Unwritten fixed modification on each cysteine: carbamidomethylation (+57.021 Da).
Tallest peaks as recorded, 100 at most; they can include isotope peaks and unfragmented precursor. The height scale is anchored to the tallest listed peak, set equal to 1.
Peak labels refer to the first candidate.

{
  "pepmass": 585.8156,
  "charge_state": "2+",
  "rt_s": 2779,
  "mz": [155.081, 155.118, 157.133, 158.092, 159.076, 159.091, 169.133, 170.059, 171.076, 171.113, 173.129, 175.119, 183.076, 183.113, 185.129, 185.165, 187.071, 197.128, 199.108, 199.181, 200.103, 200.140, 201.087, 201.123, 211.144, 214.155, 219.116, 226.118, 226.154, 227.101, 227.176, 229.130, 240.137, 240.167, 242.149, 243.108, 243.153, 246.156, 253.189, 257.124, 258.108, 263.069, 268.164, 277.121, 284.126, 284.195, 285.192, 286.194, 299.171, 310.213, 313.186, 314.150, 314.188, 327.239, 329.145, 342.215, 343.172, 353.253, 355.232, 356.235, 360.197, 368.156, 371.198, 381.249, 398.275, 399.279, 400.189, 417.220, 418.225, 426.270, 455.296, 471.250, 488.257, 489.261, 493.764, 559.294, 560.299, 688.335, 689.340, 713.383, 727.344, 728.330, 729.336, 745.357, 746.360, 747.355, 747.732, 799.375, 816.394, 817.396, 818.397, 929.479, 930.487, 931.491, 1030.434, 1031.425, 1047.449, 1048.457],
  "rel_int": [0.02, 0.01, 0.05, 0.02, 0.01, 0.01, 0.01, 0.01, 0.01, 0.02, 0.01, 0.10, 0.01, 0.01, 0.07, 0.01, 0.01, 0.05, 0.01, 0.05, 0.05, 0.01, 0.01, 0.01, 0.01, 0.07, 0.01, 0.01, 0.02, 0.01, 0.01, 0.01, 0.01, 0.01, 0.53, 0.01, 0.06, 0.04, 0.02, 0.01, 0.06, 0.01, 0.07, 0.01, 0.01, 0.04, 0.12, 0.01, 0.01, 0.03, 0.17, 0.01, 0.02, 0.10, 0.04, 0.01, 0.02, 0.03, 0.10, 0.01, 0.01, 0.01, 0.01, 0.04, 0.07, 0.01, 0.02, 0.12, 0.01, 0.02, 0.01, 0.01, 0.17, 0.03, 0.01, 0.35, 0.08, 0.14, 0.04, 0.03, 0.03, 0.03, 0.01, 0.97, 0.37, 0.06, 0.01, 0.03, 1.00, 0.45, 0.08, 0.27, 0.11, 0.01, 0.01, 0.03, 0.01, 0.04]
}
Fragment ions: 175.119 = y1 +R; 246.156 = y2 +A; 360.197 = y3 +N; 745.357 = y8; 816.394 = y9 +A; 929.479 = y10 +L; 242.149 = b2 +QL; 355.232 = b3 +L; 426.270 = b4 +A; 158.092 = y1-NH3; 229.130 = y2-NH3; 343.172 = y3-NH3; 727.344 = y8-H2O; 728.330 = y8-NH3; 799.375 = y9-NH3; 400.189 = y9-NH3(2+); 214.155 = a2; 327.239 = a3; 398.275 = a4; 157.133 = int(LA-CO); 159.076 = int(AD-CO); 185.129 = int(LA); 187.071 = int(AD); 199.181 = int(LL-CO); 200.103 = int(AAG); 227.176 = int(LL); 257.124 = int(ANA); 258.108 = int(ADA); 313.186 = int(LAAG); 243.153 = b2+i; 314.188 = int(LAAG)+i; 356.235 = b3+i; 399.279 = a4+i; 729.336 = y8-NH3+i; 746.360 = y8+i; 817.396 = y9+i; 818.397 = y9+2i; 930.487 = y10+i; 931.491 = y10+2i
Candidate sequences:
1. QLLAAGADANAR: fairly confident, 85%
2. another sequence or form: doubtful, 15%
Formula: C48H83N17O17; Calculated mass: 1169.6153 Da; Mass error: +1.2 ppm; Stretches of unproven order: Q1-L2, A5-A9

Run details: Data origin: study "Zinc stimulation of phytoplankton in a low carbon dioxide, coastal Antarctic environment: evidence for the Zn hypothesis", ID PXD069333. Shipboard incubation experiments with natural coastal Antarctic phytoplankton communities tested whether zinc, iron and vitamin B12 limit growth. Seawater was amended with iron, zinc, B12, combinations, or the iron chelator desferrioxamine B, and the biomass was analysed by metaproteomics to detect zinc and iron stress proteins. Sample conditions: organism: marine phytoplankton community (marine metagenome); material: seawater particulate biomass on GFF filter; setting: coastal Antarctic surface ocean, shipboard incubation; treatment: unamended control. Digest: trypsin. Spectra were acquired on Orbitrap Fusion.